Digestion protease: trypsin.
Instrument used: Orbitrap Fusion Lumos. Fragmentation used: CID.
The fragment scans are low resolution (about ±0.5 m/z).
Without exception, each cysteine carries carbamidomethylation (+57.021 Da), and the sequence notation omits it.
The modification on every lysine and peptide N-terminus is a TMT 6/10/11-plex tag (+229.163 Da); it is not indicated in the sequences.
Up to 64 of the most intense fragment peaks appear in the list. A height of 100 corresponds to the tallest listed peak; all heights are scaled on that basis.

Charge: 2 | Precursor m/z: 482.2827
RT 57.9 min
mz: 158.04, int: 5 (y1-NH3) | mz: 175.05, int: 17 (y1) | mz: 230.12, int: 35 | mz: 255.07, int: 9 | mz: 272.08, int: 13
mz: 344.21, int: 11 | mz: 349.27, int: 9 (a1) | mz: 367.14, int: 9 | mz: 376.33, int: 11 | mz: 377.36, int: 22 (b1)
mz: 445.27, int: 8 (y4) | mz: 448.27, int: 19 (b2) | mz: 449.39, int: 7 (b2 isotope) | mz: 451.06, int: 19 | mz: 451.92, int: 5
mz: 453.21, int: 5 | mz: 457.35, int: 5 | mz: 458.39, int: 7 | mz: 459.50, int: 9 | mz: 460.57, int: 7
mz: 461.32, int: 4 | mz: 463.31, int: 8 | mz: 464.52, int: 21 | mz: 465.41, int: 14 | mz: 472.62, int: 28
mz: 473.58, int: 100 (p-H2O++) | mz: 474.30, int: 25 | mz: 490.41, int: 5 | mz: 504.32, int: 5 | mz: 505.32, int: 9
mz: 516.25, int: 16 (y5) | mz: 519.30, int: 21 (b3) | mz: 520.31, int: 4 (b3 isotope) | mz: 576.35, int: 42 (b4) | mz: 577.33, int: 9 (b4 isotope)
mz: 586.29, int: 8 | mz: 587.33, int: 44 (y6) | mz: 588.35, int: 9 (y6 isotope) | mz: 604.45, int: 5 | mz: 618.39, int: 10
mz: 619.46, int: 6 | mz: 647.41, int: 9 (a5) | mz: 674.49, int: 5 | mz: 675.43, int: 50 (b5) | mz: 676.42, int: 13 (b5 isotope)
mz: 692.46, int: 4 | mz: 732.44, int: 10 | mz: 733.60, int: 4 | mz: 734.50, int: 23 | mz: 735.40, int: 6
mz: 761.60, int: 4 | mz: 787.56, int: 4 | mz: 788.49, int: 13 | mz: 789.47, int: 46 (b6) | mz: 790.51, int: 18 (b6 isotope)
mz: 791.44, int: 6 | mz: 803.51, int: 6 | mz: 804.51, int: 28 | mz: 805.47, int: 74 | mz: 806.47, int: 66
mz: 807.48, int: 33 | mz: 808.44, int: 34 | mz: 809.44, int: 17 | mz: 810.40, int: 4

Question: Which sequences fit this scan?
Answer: FAAGVNR
Conf.: 99%

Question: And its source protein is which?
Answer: ATPase (Synpcc7942_0622, Q31QL5), residues 414 to 420; number of other genes with the same peptide: 1.

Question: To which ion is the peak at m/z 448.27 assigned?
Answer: The peak at m/z 448.27 is assigned to b2, which represents the first 2 residues (FA), charge 1+.

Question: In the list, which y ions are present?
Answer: y1, y4, y5 and y6.

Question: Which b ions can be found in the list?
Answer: b1, b2, b3, b4, b5 and b6.